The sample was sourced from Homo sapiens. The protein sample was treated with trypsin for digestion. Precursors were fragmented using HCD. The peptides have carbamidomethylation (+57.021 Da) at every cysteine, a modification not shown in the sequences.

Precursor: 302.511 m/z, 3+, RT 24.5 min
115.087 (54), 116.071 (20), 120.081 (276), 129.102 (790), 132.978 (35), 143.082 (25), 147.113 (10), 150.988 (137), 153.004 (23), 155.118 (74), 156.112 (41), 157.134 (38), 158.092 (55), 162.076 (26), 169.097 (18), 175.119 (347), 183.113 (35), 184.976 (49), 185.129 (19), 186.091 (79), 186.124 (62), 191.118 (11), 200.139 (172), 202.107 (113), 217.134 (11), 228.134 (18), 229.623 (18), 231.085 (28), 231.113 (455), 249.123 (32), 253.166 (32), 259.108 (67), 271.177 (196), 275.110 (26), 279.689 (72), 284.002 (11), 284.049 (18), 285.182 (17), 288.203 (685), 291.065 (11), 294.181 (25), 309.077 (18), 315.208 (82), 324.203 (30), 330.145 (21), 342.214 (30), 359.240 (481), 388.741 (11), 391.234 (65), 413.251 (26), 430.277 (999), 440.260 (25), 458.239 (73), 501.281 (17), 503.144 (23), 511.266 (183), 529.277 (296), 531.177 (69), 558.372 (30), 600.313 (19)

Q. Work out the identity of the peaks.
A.
m/z 175.119: y(1) +R
m/z 288.203: y(2) +I
m/z 359.240: y(3) +A
m/z 430.277: y(4) +A
m/z 558.372: y(5) +K
m/z 279.689: y(5)²⁺
m/z 315.208: y(6)²⁺ +A
m/z 388.741: y(7)²⁺ +F
m/z 158.092: y(1)-NH3
m/z 271.177: y(2)-NH3
m/z 342.214: y(3)-NH3
m/z 413.251: y(4)-NH3
m/z 259.108: b(2)-H2O
m/z 330.145: b(3)-H2O
m/z 458.239: b(4)-H2O
m/z 229.623: b(4)-H2O²⁺
m/z 529.277: b(5)-H2O
m/z 600.313: b(6)-H2O
m/z 249.123: a(2)
m/z 115.087: AA-CO internal
m/z 143.082: AA internal
m/z 157.134: AI-CO internal
m/z 185.129: AI internal
m/z 200.139: AK internal
m/z 120.081: imm(F)

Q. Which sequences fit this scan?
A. EFAKAAIR, confident

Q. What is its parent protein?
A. Ropporin-1A (ROPN1, Q9HAT0), residues 20 to 27; number of other genes with the same peptide: 1.